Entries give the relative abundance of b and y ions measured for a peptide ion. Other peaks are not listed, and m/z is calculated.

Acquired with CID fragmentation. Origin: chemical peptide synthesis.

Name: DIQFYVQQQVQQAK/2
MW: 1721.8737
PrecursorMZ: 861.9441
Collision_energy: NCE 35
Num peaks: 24
346.208 23 y3
357.177 16 b3
474.267 51 y4
504.245 26 b4
573.336 42 y5
610.325 2 y10^2
667.309 44 b5
683.859 8 y11^2
701.394 48 y6
747.889 51 y12^2
766.377 75 b6
804.431 3 y13^2
829.453 59 y7
894.436 20 b7
957.511 96 y8
1022.494 34 b8
1056.580 72 y9
1150.553 36 b9
1219.643 49 y10
1249.621 100 b10
1366.711 26 y11
1377.680 40 b11
1505.738 35 b12
1576.775 40 b13

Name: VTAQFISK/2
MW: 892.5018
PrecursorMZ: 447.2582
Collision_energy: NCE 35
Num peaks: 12
201.123 25 b2
234.145 7 y2
347.229 6 y3
397.724 6 y7^2
400.219 2 b4
494.297 8 y4
547.287 2 b5
622.356 11 y5
660.372 6 b6
693.393 100 y6
747.404 1 b7
794.441 21 y7

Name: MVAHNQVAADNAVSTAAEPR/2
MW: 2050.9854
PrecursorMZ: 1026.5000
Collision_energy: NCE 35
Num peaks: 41
401.214 3 y3
439.212 6 b4
472.251 9 y4
543.289 12 y5
553.255 16 b5
565.775 2 y11^2
611.785 2 b12^2
636.813 2 y13^2
644.336 9 y6
681.314 28 b6
686.347 3 y14^2
731.368 48 y7
750.376 6 y15^2
755.359 1 b15^2
780.382 43 b7
807.398 3 y16^2
830.437 22 y8
851.419 21 b8
875.927 46 y17^2
890.918 3 b18^2
901.474 7 y9
911.446 44 y18^2
922.456 15 b9
939.444 2 b19^2
960.980 4 y19^2
1015.517 53 y10
1037.483 17 b10
1130.544 34 y11
1151.526 12 b11
1201.581 49 y12
1222.563 17 b12
1272.618 100 y13
1321.632 38 b13
1371.686 39 y14
1408.664 1 b14
1499.745 14 y15
1509.711 5 b15
1580.749 6 b16
1613.788 34 y16
1651.786 8 b17
1780.828 39 b18

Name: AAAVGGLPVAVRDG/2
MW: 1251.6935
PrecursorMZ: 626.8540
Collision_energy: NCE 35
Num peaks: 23
214.119 5 b3
313.187 7 b4
347.167 20 y3
370.208 6 b5
427.230 3 b6
442.253 2 y9^2
446.236 7 y4
470.764 2 y10^2
517.273 10 y5
520.298 11 y11^2
531.825 9 b12^2
540.314 60 b7
555.817 10 y12^2
589.338 3 b13^2
591.336 1 y13^2
713.394 100 y7
736.435 8 b9
807.472 6 b10
826.478 6 y8
883.500 18 y9
906.541 16 b11
940.521 44 y10
1039.589 3 y11